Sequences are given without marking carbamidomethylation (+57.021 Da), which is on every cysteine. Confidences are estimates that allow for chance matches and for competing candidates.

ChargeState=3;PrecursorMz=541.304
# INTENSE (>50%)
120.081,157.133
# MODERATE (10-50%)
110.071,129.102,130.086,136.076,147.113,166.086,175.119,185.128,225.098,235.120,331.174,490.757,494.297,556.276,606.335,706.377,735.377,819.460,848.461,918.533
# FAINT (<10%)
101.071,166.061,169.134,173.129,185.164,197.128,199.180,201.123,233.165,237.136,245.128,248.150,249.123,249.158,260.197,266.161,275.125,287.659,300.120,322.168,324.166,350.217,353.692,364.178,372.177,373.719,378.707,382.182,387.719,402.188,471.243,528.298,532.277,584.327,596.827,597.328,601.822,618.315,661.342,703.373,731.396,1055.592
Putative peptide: SHVLHSLLEGFVQR
Probability correct: 90%
Competing matches: none
Molecular formula: C73H116N22O20
Theoretical neutral mass: 1620.8736 Da
Share of listed intensity explained: 37%
Bond coverage: 8 of 13
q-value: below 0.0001
From protein: Helicase ARIP4 (RAD54L2, Q9Y4B4)
Location: 548-561
Taxon: Homo sapiens
Neutral mass: 1620.890 Da
Fragment ions: 101.071 [immonium Q]; 110.071 [immonium H]; 120.081 [immonium F]; 175.119 [y1]; 225.098 [b2]; 287.659 [b5^2+]; 322.168 [b6-H2O^2+]; 324.166 [b3]; 331.174 [b6^2+]; 350.217 [internal HVL]; 378.707 [b7-H2O^2+]; 387.719 [b7^2+]; 601.822 [b11-H2O^2+]; 606.335 [y5]; 661.342 [b6]; 735.377 [y6]; 848.461 [y7]
Likely co-fragmented peptide: ALFPHHVIPDSFLK/3 at m/z 540.97, with 147.113 [y1]; 185.128 [b2]; 260.197 [y2]; 494.297 [y4]; 706.377 [y6]; 819.460 [y7]; 918.533 [y8]; 1055.592 [y9]

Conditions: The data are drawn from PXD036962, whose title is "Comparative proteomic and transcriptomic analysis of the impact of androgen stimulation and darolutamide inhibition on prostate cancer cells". The analysed material came from Homo sapiens. The sample: strain: VCaP; material: prostate cancer cell line. The protein sample was treated with trypsin for digestion. Note that the data were acquired on Q Exactive Plus with HCD fragmentation.